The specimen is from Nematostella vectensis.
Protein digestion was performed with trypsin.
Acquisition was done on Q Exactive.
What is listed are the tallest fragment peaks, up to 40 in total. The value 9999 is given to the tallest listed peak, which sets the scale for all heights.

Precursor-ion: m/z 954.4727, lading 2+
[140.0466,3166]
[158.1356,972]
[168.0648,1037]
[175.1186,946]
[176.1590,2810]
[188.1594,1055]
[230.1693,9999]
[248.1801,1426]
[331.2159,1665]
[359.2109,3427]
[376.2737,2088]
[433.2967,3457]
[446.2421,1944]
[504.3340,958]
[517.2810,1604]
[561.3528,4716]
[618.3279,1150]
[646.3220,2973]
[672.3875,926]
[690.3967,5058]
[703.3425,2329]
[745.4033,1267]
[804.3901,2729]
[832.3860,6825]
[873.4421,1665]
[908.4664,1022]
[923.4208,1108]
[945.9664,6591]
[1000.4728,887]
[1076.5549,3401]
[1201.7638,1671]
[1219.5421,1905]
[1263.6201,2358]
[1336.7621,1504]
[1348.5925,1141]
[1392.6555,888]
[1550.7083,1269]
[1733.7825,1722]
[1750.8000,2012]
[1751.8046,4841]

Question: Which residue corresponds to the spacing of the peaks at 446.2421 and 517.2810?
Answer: Between the peaks lies a gap of 71.0389, matching alanine (A), for which the residue mass is 71.0371.

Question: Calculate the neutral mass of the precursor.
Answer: 1906.931 Da, found by subtracting 1.00728 from the m/z and multiplying the difference by 2.

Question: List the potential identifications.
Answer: [TMT6plex]-ESAEGEPAW[Dioxidation]EGAGK[TMT6plex] (90%)

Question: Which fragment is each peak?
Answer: intact tag = 230.1693; a1 = 331.2159; b1 = 359.2109; y1 = 376.2737; y2 = 433.2967; b2 = 446.2421; y3 = 504.3340; b3 = 517.2810; y4 = 561.3528; a4 = 618.3279; b4 = 646.3220; y5-H2O = 672.3875; y5 = 690.3967; b5 = 703.3425; a6 = 804.3901; b6 = 832.3860; y6 = 908.4664; precursor-NH3^2+ = 945.9664; b8 = 1000.4728; y8 = 1076.5549

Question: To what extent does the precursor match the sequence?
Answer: m/z (calc) = 954.4730; error = -0.3 ppm.